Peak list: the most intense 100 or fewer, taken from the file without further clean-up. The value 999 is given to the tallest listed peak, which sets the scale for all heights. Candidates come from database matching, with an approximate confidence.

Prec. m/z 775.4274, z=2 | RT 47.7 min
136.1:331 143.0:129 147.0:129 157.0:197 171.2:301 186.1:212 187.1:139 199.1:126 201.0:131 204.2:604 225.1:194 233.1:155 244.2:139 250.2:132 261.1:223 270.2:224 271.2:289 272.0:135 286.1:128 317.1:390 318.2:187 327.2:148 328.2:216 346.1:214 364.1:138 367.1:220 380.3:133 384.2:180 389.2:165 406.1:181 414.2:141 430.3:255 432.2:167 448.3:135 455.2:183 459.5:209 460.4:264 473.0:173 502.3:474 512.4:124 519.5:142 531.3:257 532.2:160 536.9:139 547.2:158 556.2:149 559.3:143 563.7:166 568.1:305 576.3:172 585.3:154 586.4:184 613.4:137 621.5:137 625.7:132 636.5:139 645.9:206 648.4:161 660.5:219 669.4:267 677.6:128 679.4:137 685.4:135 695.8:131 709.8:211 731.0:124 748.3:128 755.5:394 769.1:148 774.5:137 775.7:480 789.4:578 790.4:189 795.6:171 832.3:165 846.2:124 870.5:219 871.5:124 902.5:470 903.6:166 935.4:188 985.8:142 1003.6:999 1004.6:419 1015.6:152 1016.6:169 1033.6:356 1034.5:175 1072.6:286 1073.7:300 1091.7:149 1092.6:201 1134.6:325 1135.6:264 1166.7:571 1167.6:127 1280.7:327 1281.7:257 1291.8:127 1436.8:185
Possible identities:
#1 IGVNYTIEETLIGK: 99%
Modified residues: none; Elemental formula: C70H116N16O23; Precursor error: +0.2 ppm; Bond coverage: 13 of 13; Source protein: PP-loop domain protein (Ccel_3405, B8I1Q8); Taxon: Ruminiclostridium cellulolyticum; Measured neutral mass: 1548.840 Da
Annotation: 147.0 is y1, 204.2 is y2, 317.1 is y3, 430.3 is y4, 531.3 is y5, 660.5 is y6, 789.4 is y7, 902.5 is y8, 1003.6 is y9, 502.3 is y9++, 1166.7 is y10, 1280.7 is y11, 1436.8 is y13, 171.2 is b2, 270.2 is b3, 384.2 is b4, 547.2 is b5, 648.4 is b6, 186.1 is y2-H2O, 367.1 is b4-NH3, 1092.6 is a10, 136.1 is imm. Y, 790.4 is y7 iso1, 903.6 is y8 iso1, 1004.6 is y9 iso1, 1167.6 is y10 iso1, 1281.7 is y11 iso1

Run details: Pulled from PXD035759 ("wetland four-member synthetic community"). The sample: organism: Ruminiclostridium cellulolyticum + Desulfovibrio vulgaris + Methanospirillum hungatei + Methanosaeta concilii; strain: H10 + Hildenborough + JF-1 + GP6; material: cells (quad-culture cell pellet); medium: modified VM medium with 10 g/L cellulose. The protein sample was treated with trypsin for digestion. Instrument: LTQ Orbitrap Elite (fragmentation by HCD). Fragments were measured at unit resolution, so match them within 0.5 m/z.